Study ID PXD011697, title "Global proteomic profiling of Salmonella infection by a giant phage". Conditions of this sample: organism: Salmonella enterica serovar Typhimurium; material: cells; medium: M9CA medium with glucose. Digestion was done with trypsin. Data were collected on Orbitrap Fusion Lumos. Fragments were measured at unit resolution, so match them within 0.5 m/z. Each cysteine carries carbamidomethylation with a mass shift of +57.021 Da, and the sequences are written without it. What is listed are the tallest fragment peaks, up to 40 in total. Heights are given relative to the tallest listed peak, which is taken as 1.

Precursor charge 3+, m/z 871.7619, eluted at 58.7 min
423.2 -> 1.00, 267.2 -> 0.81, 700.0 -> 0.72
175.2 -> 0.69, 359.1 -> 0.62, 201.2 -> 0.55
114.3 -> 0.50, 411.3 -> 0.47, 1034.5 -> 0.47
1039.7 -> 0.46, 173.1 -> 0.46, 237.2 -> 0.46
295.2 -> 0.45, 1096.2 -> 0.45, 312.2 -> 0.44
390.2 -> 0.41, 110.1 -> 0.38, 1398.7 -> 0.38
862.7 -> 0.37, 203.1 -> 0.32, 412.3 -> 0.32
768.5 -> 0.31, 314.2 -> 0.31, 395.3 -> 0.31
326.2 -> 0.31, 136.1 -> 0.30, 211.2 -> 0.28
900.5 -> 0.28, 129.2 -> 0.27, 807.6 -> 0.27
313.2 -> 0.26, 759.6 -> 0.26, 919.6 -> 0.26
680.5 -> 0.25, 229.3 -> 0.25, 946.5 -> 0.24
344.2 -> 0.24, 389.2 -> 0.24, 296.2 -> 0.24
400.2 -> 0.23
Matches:
  M(+15.99)FQLSVQDIHPGEQAGNKEEAIR | 90%
Modifications: oxidation on M1 | Elemental formula: C111H177N33O38S | Monoisotopic mass: 2612.2653 Da | Mass error: -0.5 ppm | Explained intensity: 45% | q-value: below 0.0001 | Neutral mass: 2612.264 Da
Peak assignments:
m/z 423.2: b3
m/z 267.2: a2
m/z 700.0: y13(2+)
m/z 175.2: y1
m/z 359.1: y3
m/z 1039.7: y19(2+)
m/z 295.2: b2
m/z 1096.2: y20(2+)
m/z 110.1: Imm-H
m/z 1398.7: y13
m/z 768.5: y14(2+)
m/z 395.3: a3
m/z 759.6: y14-H2O(2+)
m/z 946.5: y17(2+)